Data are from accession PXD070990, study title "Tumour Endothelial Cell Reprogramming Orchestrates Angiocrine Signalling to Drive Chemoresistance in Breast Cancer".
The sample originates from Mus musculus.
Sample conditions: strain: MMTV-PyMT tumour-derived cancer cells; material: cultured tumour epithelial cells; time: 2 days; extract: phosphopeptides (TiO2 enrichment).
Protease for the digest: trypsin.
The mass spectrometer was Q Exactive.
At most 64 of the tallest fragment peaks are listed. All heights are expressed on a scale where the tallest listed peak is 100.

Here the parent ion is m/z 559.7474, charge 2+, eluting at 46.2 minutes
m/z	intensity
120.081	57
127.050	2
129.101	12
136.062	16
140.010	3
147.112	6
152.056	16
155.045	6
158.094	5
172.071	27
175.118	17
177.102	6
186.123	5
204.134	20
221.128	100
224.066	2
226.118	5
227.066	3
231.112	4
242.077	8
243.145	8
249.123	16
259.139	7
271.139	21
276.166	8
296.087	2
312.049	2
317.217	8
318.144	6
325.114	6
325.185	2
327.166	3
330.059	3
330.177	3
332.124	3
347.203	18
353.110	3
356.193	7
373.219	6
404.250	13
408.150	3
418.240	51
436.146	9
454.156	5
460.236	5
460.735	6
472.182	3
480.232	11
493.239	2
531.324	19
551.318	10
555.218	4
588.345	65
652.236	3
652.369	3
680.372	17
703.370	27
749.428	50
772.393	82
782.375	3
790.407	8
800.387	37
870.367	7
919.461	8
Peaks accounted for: 175.118: y_1 +R, 276.166: y_2 +T, 347.203: y_3 +A, 418.240: y_4 +A, 531.324: y_5 +L, 588.345: y_6 +G, 703.370: y_7 +D, 870.367: y_8 +S(+79.97), 249.123: b_2 +TF, 158.094: y_1-NH3, 259.139: y_2-NH3, 330.177: y_3-NH3, 772.393: y_8-H3PO4, 919.461: y_9-H3PO4, 460.236: y_9-H3PO4 2+, 231.112: b_2-H2O, 318.144: b_3-H3PO4, 221.128: a_2, 120.081: imm(F)
ID: TFS(+79.97)DGLAATR (firm, 99%)
Modifications: phosphorylation on S3 | Chemical formula: C44H72N13O19P | Precursor mass error: -0.2 ppm | Bond coverage: 8 of 9 | Source protein: Pleckstrin homology-like domain family B member 1 (Phldb1, Q6PDH0) | Protein's organism: Mus musculus